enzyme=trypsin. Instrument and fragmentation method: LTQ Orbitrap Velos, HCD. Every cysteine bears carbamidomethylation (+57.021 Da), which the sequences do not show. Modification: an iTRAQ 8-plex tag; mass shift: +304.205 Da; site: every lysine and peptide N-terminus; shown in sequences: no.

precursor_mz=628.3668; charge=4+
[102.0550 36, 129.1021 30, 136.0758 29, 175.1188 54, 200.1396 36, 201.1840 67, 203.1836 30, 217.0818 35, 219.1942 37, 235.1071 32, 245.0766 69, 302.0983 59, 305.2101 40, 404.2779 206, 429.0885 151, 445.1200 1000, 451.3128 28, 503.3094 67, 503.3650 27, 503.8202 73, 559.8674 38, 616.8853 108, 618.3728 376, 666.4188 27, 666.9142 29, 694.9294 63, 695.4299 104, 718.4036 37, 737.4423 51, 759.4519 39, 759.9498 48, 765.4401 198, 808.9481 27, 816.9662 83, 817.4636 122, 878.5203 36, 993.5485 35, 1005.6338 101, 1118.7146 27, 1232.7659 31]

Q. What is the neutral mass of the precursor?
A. 2509.438 Da, where the mass equals 4 times (m/z − 1.00728).

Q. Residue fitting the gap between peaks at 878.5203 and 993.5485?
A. The residue mass of aspartate (D) is 115.0269, which matches the gap of 115.0282.

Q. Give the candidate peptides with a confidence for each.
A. VVDFIDEGVNIGLEVKR [0.99]

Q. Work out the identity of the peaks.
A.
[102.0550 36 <imm. E>, 129.1021 30 <unassigned>, 136.0758 29 <unassigned>, 175.1188 54 <y1>, 200.1396 36 <unassigned>, 201.1840 67 <unassigned>, 203.1836 30 <unassigned>, 217.0818 35 <DE-CO internal>, 219.1942 37 <unassigned>, 235.1071 32 <unassigned>, 245.0766 69 <DE internal>, 302.0983 59 <DEG internal>, 305.2101 40 <cleaved tag>, 404.2779 206 <b1>, 429.0885 151 <unassigned>, 445.1200 1000 <unassigned>, 451.3128 28 <unassigned>, 503.3094 67 <y6 2+>, 503.3650 27 <unassigned>, 503.8202 73 <y6 2+ iso1>, 559.8674 38 <y7 2+>, 616.8853 108 <y8 2+>, 618.3728 376 <b3>, 666.4188 27 <y9 2+>, 666.9142 29 <y9 2+ iso1>, 694.9294 63 <y10 2+>, 695.4299 104 <y10 2+ iso1>, 718.4036 37 <unassigned>, 737.4423 51 <a4>, 759.4519 39 <y11 2+>, 759.9498 48 <y11 2+ iso1>, 765.4401 198 <b4>, 808.9481 27 <unassigned>, 816.9662 83 <y12 2+>, 817.4636 122 <y12 2+ iso1>, 878.5203 36 <b5>, 993.5485 35 <b6>, 1005.6338 101 <y6>, 1118.7146 27 <y7>, 1232.7659 31 <y8>]

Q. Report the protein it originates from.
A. Serine hydroxymethyltransferase (Shmt2, A6HQW0, Rattus norvegicus), residues 444 to 460.